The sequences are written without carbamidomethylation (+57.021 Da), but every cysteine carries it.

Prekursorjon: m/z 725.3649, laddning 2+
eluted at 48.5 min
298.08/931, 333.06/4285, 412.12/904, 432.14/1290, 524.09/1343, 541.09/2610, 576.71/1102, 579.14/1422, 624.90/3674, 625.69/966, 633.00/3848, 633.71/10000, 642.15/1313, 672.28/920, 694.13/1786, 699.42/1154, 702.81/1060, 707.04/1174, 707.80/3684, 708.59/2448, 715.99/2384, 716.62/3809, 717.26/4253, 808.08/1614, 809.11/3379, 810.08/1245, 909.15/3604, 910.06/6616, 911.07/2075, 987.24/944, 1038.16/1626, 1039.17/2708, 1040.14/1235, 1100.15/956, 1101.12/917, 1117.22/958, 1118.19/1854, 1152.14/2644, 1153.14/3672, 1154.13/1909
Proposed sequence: ALLNETNDFVADK (99%)
Modifications: none; Explained intensity: 47%; Cleavages seen: 9 of 12; Precursor neutral mass: 1448.715 Da; Order not shown by the fragments: A1-L2, A11-K13
Fragment assignments:
  633.71 y11^2
  333.06 y3
  717.26 p-17^2
  909.15 y8
  1152.14 y10
  541.09 b5
  715.99 p-18^2
  694.13 y6
  1038.16 y9
  808.08 y7
  579.14 y5
  524.09 b5-17
  642.15 b6
  432.14 y4
  576.71 y10^2
  1117.22 b10
  298.08 b3
  412.12 b4

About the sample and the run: The proteins had been digested by trypsin. Which fragmentation method? CID. Fragments were measured at unit resolution, so match them within 0.5 m/z.